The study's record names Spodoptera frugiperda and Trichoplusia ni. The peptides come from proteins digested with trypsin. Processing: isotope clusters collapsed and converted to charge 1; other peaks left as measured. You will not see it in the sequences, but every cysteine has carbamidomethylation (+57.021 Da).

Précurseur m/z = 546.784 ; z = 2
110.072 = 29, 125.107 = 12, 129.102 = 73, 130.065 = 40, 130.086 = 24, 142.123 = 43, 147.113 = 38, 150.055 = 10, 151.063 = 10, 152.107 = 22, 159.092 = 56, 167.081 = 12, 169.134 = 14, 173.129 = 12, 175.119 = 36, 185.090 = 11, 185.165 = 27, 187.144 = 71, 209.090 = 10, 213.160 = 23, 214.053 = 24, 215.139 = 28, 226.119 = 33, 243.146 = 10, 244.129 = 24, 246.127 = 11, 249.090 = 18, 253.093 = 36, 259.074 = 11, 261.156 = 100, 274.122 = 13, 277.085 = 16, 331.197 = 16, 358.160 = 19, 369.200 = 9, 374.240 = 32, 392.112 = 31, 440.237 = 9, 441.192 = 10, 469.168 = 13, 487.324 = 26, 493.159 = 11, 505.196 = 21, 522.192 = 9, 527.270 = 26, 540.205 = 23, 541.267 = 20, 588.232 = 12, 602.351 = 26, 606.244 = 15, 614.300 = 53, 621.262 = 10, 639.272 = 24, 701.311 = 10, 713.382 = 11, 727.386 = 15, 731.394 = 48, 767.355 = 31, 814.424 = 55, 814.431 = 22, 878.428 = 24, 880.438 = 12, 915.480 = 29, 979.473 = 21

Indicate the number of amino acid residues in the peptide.
It contains 9 residues.

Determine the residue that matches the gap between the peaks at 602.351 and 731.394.
The two peaks differ by 129.043; this matches glutamate (E), residue mass 129.043.

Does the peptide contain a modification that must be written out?
Modified: yes (oxidation on M3).

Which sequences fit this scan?
LTM[+15.9949]EDLINK
Estimated confidence: 0.99

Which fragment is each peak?
y2 at 261.156; y1-H2O at 129.102; a2 at 187.144; y6 at 731.394; y1 at 147.113; y3 at 374.240; M[+15.9949]ED internal at 392.112; y8-CH4SO at 915.480; b2 at 215.139; y4 at 487.324; y5 at 602.351; y7 at 878.428; y1-NH3 at 130.086; y2-NH3 at 244.129; y7-CH4SO at 814.431; M[+15.9949]EDL internal at 505.196; y8 at 979.473; EDL internal at 358.160; b5 at 606.244; b5-H2O at 588.232; y6-H2O at 713.382; TM[+15.9949]ED internal at 493.159; b6-H2O at 701.311; y2-H2O at 243.146

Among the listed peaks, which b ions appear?
b2 and b5.